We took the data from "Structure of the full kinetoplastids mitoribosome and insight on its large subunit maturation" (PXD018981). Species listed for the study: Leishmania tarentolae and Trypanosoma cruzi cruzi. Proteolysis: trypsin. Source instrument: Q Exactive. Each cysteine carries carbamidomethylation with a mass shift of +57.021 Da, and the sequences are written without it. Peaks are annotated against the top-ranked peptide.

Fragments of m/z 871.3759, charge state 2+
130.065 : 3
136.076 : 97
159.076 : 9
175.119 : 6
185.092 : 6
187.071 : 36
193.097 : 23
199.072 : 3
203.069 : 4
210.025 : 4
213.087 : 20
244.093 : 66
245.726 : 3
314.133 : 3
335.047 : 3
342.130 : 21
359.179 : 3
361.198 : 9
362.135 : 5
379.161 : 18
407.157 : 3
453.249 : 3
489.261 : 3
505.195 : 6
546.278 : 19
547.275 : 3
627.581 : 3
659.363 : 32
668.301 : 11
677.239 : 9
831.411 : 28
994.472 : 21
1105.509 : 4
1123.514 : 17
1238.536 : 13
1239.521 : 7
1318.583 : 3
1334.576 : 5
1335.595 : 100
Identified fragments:
mz,ion
175.119,y1+
361.198,y2+
489.261,y3+
546.278,y4+
659.363,y5+
831.411,y7+
994.472,y8+
1123.514,y9+
1238.536,y10+
1335.595,y11+
668.301,y11++
187.071,b2+
244.093,b3+
407.157,b4+
1105.509,y9-H2O+
159.076,a2+
379.161,a4+
185.092,internal-PD-CO
213.087,internal-PD
342.130,internal-PDE
505.195,internal-YPDE
677.239,internal-PDEYGD
136.076,Y immonium
Best match: DAGYPDEYGDIGQWR (0.99)
Precursor mass error: -0.4 ppm
Bond coverage: 12 of 14
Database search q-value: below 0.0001